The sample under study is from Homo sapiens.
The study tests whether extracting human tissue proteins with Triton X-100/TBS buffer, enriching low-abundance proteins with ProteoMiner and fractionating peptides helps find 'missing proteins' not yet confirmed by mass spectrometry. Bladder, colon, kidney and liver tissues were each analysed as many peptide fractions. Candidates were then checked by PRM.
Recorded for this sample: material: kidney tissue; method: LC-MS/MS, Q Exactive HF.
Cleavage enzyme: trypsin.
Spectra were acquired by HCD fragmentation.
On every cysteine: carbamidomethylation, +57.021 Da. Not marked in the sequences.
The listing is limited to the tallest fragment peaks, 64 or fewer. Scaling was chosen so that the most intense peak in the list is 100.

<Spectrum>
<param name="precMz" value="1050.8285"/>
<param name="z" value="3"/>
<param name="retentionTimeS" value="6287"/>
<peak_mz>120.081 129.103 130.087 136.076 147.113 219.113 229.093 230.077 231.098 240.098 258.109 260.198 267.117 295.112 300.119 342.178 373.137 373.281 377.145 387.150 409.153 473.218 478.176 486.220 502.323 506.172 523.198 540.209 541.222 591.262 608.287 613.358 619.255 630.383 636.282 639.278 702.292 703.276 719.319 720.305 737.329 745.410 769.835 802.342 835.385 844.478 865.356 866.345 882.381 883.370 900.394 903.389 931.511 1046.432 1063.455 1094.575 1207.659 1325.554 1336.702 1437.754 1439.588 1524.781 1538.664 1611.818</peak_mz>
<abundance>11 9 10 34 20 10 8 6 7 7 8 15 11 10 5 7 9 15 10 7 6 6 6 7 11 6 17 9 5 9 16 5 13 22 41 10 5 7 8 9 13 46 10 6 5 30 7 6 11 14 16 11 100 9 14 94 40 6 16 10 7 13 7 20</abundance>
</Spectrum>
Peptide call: YMNNITYYFDNVSSTELYSVDQELLK selected as M+1
Confidence: fairly confident
Elemental formula: C142H209N31O48S | Monoisotopic mass: 3148.4587 Da | Intensity explained: 88% | Bonds covered: 23 of 25 | Organism: Homo sapiens | Measured neutral mass: 3149.464 Da (M+1 peak) | Stretches of unproven order: Y1-M2, F9-D10
Matched peaks: {"931.511": "y(8)", "1094.575": "y(9)", "745.410": "y(6)", "636.282": "b(5)", "1207.659": "y(10)", "136.076": "immonium Y", "844.478": "y(7)", "630.383": "y(5)", "1611.818": "y(14)", "147.113": "y(1)", "523.198": "b(4)", "900.394": "b(7)", "608.287": "a(5)", "1336.702": "y(11)", "373.281": "y(3)", "260.198": "y(2)", "883.370": "b(7)-NH3", "1063.455": "b(8)", "619.255": "b(5)-NH3", "737.329": "b(6)", "1524.781": "y(13)", "120.081": "immonium F", "267.117": "a(2)", "882.381": "b(7)-H2O", "502.323": "y(4)", "377.145": "int FDN", "130.087": "y(1)-NH3", "1437.754": "y(12)", "295.112": "b(2)", "1046.432": "b(8)-NH3", "720.305": "b(6)-NH3", "129.103": "y(1)-H2O", "540.209": "int YFDN", "373.137": "int DQE", "229.093": "int NN", "258.109": "int QE", "719.319": "b(6)-H2O", "342.178": "int NNI", "1538.664": "b(12)", "486.220": "int DQEL", "231.098": "int TE", "1439.588": "b(11)", "240.098": "int QE-H2O", "230.077": "int DN", "409.153": "b(3)", "506.172": "b(4)-NH3", "1325.554": "b(10)", "473.218": "int MNNI", "613.358": "y(5)-NH3"}